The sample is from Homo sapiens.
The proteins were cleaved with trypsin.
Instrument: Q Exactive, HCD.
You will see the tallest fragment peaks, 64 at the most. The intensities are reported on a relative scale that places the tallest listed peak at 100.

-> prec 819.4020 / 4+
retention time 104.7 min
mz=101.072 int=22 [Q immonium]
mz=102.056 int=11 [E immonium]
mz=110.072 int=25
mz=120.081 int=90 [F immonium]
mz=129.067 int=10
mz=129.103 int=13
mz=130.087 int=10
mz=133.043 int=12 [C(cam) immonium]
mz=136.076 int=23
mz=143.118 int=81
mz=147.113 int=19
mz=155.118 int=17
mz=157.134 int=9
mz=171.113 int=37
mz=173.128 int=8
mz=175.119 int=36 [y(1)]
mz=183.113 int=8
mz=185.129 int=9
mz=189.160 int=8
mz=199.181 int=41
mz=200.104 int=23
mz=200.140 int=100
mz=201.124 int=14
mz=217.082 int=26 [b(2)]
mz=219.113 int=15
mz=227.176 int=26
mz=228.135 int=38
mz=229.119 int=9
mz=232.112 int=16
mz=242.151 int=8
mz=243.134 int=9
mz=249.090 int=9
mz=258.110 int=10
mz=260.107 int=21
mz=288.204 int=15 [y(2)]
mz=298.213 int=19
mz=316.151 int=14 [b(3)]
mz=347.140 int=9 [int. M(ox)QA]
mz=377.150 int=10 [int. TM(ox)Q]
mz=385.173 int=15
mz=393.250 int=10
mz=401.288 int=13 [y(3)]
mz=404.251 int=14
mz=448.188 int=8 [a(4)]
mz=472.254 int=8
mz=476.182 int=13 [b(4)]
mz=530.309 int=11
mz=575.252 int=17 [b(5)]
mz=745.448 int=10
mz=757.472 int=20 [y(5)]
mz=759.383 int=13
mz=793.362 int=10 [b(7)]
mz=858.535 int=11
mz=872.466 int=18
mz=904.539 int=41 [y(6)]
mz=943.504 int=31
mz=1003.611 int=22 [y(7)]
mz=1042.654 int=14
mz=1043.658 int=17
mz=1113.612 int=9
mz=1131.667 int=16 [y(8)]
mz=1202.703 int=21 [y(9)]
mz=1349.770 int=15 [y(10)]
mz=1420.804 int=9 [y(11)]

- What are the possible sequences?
  TDVC(cam)VFAAQEDLETM(ox)QAFAQVFNK(gg)LIR
Confidence in the match: very strong

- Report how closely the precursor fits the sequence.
  The expected m/z is 819.4022, making the error -0.3 ppm.

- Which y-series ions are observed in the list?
  y1, y2, y3, y5, y6, y7, y8, y9, y10 and y11.

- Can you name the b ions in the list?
  b2, b3, b4, b5 and b7.